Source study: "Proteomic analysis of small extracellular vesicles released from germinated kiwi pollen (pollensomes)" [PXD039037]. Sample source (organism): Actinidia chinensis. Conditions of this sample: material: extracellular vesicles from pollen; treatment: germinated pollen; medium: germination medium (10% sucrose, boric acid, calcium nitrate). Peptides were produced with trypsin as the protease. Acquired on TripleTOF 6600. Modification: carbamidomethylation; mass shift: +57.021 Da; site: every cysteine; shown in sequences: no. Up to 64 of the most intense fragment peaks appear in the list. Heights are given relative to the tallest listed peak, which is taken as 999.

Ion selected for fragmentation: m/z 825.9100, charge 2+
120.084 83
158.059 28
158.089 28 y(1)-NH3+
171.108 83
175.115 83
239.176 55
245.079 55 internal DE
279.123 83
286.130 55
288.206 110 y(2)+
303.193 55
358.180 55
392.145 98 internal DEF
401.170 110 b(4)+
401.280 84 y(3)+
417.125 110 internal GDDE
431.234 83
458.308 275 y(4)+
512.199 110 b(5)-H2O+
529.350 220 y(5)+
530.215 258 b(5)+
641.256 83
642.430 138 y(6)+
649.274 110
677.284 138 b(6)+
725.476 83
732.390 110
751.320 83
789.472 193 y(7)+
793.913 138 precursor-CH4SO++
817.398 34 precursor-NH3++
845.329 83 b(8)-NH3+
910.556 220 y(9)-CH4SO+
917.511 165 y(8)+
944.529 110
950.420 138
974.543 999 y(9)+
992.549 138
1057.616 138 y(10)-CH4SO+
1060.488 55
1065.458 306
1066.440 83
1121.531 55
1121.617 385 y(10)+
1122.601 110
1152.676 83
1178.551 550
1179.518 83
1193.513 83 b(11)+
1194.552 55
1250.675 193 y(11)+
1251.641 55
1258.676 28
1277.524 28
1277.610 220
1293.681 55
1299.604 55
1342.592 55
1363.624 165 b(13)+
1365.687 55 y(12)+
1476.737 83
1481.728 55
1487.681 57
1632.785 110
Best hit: LGDDEFGQM[Oxidation]LAGILR (secure)
Formula: C71H115N19O24S; Monoisotopic mass: 1649.8083 Da; Bond coverage: 11 of 14; Observed mass: 1649.805 Da; Stretches of unproven order: L1-D3, L14-R15